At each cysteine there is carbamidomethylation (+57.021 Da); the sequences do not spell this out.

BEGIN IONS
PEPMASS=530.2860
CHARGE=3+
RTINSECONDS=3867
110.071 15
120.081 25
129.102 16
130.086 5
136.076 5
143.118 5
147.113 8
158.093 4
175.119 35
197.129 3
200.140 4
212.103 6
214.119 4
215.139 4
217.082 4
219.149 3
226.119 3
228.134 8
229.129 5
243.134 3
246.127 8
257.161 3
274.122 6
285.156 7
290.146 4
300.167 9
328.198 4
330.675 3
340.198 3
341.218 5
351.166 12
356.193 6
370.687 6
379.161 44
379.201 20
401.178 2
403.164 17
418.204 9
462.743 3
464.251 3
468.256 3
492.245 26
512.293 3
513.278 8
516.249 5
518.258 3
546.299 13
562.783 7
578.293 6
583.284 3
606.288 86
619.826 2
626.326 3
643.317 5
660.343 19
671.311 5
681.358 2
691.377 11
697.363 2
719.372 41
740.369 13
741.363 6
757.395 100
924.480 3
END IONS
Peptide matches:
1. (+42.01)-EPHISLIPNKQDR 99%
Mods: acetylation on the N-terminus; Molecular formula: C69H113N21O22; Monoisotopic mass: 1587.8369 Da; Mass error: -0.5 ppm; Matched intensity: 59%; Measured neutral mass: 1587.836 Da; Order not shown by the fragments: E1-S5
Ion assignments: 110.071 -> Imm-H | 158.093 -> y(1)-NH3 | 175.119 -> y(1) | 212.103 -> int PN | 257.161 -> int KQ | 290.146 -> y(2) | 330.675 -> y(5)++ | 340.198 -> int PNK | 370.687 -> y(6)-NH3++ | 379.201 -> y(6)++ | 401.178 -> y(3)-NH3 | 418.204 -> y(3) | 468.256 -> int PNKQ | 513.278 -> b(9)-H2O++ | 546.299 -> y(4) | 578.293 -> a(5) | 583.284 -> int PNKQD | 606.288 -> b(5) | 643.317 -> y(5)-NH3 | 660.343 -> y(5) | 691.377 -> a(6) | 719.372 -> b(6) | 740.369 -> y(6)-NH3 | 757.395 -> y(6)
Looks chimeric with: CLELFSELAEDKENYKK [z=4] - 147.113 -> y(1) | 274.122 -> b(2) | 403.164 -> b(3) | 516.249 -> b(4) | 681.358 -> y(5) | 924.480 -> y(7)

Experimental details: Species of origin: Homo sapiens. Recorded for this sample: clinical group: histologically normal; time: adult; material: retina; extract: SDS-PAGE gel protein fractionation; method: gel fractionation, LTQ Orbitrap Elite; fraction: 08. For digestion, trypsin was used. Fragmentation | HCD.